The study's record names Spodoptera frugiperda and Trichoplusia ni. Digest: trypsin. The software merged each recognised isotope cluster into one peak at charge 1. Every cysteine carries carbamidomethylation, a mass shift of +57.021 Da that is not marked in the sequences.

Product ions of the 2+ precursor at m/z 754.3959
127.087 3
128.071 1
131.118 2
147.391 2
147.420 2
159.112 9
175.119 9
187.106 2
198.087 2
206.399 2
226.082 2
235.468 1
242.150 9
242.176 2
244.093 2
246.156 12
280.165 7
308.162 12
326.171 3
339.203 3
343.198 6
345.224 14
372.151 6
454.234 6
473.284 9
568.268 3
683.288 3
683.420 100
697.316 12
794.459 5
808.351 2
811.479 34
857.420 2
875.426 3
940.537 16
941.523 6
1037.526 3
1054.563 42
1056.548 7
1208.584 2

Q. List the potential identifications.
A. {"[Gln->pyro-Glu]-QTLQNEQPLQVAR": 0.99}

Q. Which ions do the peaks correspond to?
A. 683.420 (y6) | 1054.563 (y9) | 811.479 (y7) | 345.224 (y3) | 697.316 (b6) | 308.162 (b3-H2O) | 246.156 (y2) | 242.150 (int. LQ) | 473.284 (y4) | 175.119 (y1) | 372.151 (int. QNE) | 343.198 (int. TLQ) | 454.234 (b4) | 794.459 (y7-NH3) | 568.268 (b5) | 326.171 (b3) | 339.203 (int. QPL) | 244.093 (int. NE) | 808.351 (b7-NH3) | 226.082 (int. NE-H2O)

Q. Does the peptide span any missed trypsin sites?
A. It has none.